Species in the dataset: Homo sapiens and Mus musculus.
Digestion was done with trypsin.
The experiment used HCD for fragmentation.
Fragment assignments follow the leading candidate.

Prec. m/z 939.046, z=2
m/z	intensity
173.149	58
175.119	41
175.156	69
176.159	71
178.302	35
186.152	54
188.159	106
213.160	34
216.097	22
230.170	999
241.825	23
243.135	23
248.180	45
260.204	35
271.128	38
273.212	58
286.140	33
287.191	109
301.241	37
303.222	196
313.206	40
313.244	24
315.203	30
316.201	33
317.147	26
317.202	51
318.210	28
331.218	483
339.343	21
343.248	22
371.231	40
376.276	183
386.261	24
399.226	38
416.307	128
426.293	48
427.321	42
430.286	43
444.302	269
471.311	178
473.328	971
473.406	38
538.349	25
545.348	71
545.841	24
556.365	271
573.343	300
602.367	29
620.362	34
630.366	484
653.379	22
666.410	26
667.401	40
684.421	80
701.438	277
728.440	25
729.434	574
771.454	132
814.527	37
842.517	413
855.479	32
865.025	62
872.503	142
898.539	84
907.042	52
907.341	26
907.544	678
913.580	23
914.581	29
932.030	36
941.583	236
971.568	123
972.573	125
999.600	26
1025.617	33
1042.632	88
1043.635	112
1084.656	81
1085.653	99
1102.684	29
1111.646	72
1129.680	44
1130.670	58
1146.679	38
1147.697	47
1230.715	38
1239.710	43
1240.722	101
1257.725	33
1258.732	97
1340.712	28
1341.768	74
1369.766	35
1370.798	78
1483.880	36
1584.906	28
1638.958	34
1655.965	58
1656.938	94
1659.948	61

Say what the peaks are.
376.28 → y1+
473.33 → y2+
620.36 → y3+
331.22 → b1+
444.30 → b2+
573.34 → b3+
630.37 → b4+
729.43 → b5+
842.52 → b6+
941.58 → b7+
1042.63 → b8+
1257.73 → b10+
556.37 → y3-CH4SO+
684.42 → y4-CH4SO+
771.45 → y5-CH4SO+
872.50 → y6-CH4SO+
971.57 → y7-CH4SO+
1084.66 → y8-CH4SO+
426.29 → b2-H2O+
1111.65 → b9-H2O+
1239.71 → b10-H2O+
303.22 → a1+
416.31 → a2+
545.35 → a3+
602.37 → a4+
701.44 → a5+
814.53 → a6+
907.04 → precursor-CH4SO++
213.16 → internal-VI
216.10 → internal-SQ
243.14 → internal-IE
286.14 → internal-EGV
317.15 → internal-TSQ
399.23 → internal-IEGV
230.17 → whole tag
972.57 → y7-CH4SO+ isotope
1043.64 → b8+ isotope
1085.65 → y8-CH4SO+ isotope

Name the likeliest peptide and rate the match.
[+229.1629]-TIEGVIVTSQM[+15.9949]PK[+229.1629]
P(correct): 99%